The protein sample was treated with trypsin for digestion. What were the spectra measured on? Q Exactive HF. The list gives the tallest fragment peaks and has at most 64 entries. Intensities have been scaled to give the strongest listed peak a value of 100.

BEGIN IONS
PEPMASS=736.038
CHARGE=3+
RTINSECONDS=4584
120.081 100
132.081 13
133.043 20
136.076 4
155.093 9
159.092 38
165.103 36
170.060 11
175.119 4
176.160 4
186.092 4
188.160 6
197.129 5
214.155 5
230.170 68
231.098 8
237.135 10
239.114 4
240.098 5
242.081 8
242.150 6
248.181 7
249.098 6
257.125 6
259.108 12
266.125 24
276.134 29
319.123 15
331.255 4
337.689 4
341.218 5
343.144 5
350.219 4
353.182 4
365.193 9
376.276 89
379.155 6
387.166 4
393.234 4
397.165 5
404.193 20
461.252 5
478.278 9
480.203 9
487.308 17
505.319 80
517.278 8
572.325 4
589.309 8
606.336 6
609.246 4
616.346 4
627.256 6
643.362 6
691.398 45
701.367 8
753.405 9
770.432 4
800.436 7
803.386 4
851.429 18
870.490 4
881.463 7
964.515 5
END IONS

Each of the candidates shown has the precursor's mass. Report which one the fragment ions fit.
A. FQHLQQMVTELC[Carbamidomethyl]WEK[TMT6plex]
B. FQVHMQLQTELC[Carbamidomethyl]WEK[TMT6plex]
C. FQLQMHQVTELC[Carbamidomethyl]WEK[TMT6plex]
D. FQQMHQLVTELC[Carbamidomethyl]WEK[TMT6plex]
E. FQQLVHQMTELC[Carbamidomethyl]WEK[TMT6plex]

E - FQQLVHQMTELC[Carbamidomethyl]WEK[TMT6plex]. Number of matched b and y ions: 6 for A, 6 for B, 7 for C, 7 for D and 11 for E.

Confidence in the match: high, 99%
Labelled peaks: 376.276 -> y1 | 505.319 -> y2 | 691.398 -> y3 | 851.429 -> y4 | 964.515 -> y5 | 276.134 -> b2 | 404.193 -> b3 | 517.278 -> b4 | 616.346 -> b5 | 753.405 -> b6 | 881.463 -> b7 | 487.308 -> y2-H2O | 337.689 -> y3-NH3(2+) | 259.108 -> b2-NH3 | 387.166 -> b3-NH3 | 214.155 -> QL-CO internal | 231.098 -> TE internal | 237.135 -> VH internal | 242.150 -> QL internal | 257.125 -> QQ internal | 266.125 -> HQ internal | 341.218 -> QLV internal | 350.219 -> LVH internal | 365.193 -> VHQ internal | 397.165 -> HQM internal | 478.278 -> QLVH internal | 120.081 -> imm. F | 133.043 -> imm. C(cam) | 159.092 -> imm. W | 230.170 -> intact tag